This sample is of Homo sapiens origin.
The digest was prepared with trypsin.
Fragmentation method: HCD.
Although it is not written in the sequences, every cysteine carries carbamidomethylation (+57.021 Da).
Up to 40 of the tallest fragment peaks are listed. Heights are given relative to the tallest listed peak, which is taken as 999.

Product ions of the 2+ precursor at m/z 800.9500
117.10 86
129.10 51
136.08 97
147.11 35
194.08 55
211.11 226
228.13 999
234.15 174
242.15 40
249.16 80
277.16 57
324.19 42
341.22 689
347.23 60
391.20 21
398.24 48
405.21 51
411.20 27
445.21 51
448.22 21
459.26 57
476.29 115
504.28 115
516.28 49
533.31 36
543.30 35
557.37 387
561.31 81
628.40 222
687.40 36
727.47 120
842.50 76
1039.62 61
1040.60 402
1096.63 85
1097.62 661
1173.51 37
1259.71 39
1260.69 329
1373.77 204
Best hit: VQLYGPTN(+0.98)VAPIISK
Posterior probability: 0.99
Elemental formula: C74H121N17O22; Calculated monoisotopic mass: 1599.8872 Da; Error: -1.1 ppm; Bonds covered: 11 of 14; Source protein: Copine-7 (CPNE7, Q9UBL6); Location: 480-494; Species: Homo sapiens; Residues whose order the peaks leave open: V1-Q2, P6-T7, P11-I12
Peak assignments: 228.13 is b2; 341.22 is b3; 1097.62 is y11; 1040.60 is y10; 557.37 is y5; 1260.69 is y12; 211.11 is b2-NH3; 628.40 is y6; 1373.77 is y13; 234.15 is y2; 727.47 is y7; 476.29 is a4; 504.28 is b4; 136.08 is imm Y; 561.31 is b5; 249.16 is internal-LY-CO; 842.50 is y8; 347.23 is y3; 277.16 is internal-LY; 129.10 is y1-H2O; 405.21 is internal-QLY; 324.19 is b3-NH3; 242.15 is internal-QL; 687.40 is y13^2; 533.31 is a5; 543.30 is b5-H2O; 147.11 is y1